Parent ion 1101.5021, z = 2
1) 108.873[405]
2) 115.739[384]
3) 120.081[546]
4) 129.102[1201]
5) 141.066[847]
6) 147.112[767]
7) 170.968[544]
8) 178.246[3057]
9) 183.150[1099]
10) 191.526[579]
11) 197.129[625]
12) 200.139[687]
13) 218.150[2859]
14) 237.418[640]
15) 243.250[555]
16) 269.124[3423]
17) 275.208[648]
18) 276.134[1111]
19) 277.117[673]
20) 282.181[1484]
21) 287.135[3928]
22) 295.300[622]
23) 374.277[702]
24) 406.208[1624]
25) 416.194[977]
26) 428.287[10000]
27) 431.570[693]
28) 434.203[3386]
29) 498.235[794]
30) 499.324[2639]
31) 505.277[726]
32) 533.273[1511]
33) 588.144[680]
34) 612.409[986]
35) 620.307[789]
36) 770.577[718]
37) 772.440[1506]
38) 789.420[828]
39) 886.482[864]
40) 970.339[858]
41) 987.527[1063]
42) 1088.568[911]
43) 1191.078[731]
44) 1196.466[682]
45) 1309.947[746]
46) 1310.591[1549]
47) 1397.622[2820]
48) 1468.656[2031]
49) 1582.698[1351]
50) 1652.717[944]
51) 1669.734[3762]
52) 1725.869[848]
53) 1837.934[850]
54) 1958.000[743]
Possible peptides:
1) GTQFVSNASC[Cysteinyl]TTNC[Carbamidomethyl]LAPIAK [90%]
PTMs: cysteinylation on C10 and carbamidomethylation on C14
Mass error: -0.8 ppm
Share of listed intensity explained: 74%
Bonds covered: 16 of 19
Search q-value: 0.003
Neutral mass: 2200.990 Da
Order not shown by the fragments: G1-Q3, P17-I18
Assigned peaks: 120.081 imm. F; 129.102 y_1-18; 141.066 b_2-18; 147.112 y_1; 200.139 y_2-18; 218.150 y_2; 269.124 b_3-18; 276.134 QF internal; 282.181 LAP internal; 287.135 b_3; 406.208 a_4; 416.194 b_4-18; 428.287 y_4; 434.203 b_4; 499.324 y_5; 505.277 a_5; 533.273 b_5; 612.409 y_6; 620.307 b_6; 772.440 y_7; 886.482 y_8; 987.527 y_9; 1088.568 y_10; 1310.591 y_11; 1397.622 y_12; 1468.656 y_13; 1582.698 y_14; 1652.717 y_15-17; 1669.734 y_15

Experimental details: The analysed material came from Prevotella intermedia ATCC 25611 = DSM 20706. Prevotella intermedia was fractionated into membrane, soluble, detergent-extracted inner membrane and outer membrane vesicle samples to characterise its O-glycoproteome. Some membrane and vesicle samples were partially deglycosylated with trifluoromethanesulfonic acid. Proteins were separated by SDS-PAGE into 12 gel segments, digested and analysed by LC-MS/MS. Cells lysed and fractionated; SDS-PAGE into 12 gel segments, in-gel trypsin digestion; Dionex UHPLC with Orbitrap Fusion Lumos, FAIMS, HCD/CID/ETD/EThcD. Sample conditions: strain: ATCC 25611. Digestion protease: trypsin. The instrument in this experiment was Orbitrap Fusion Lumos.